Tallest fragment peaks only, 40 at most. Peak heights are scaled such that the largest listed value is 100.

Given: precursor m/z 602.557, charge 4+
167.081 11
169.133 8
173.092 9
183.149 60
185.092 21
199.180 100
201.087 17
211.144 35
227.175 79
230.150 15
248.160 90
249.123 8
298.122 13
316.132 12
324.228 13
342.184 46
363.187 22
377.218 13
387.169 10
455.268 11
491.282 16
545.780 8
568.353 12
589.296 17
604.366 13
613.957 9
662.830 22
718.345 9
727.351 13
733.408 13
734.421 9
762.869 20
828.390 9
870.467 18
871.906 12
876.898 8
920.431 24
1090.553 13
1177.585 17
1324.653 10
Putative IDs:
1. LLMPLPSMAEFSGYHEIKDTK: almost certain, 99%
Share of listed intensity explained: 94%
Bond coverage: 16 of 20
Protein: Outer membrane protein transport protein (VSAL_I2269, B6EJ27)
Location: 260-280
Protein's organism: Aliivibrio salmonicida
Neutral mass: 2406.199 Da
Residues whose order the peaks leave open: M3-P4, G13-Y14, T20-K21
Interpreted peaks:
248.160  y2
363.187  y3
491.282  y4
604.366  y5
733.408  y6
870.467  y7
1090.553  y9
545.780  y9^2+
1177.585  y10
589.296  y10^2+
1324.653  y11
662.830  y11^2+
727.351  y12^2+
762.869  y13^2+
828.390  y14^2+
871.906  y15^2+
920.431  y16^2+
613.957  y16^3+
227.175  b2
455.268  b4
568.353  b5
230.150  y2-H2O
173.092  y3-H2O^2+
718.345  y12-H2O^2+
734.421  b7-H2O
199.180  a2
167.081  internal PS-H2O
183.149  internal PL-CO
185.092  internal PS
201.087  internal AE
211.144  internal PL
298.122  internal PSM-H2O
316.132  internal PSM
342.184  internal LMP
387.169  internal PSMA

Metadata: organism=Aliivibrio salmonicida LFI1238. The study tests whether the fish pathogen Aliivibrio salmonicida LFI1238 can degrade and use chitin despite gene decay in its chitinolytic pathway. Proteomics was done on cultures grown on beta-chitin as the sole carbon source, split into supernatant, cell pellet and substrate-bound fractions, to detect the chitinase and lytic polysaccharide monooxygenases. Cleavage enzyme: trypsin. Tandem mass spectra were obtained on Q Exactive by means of HCD fragmentation.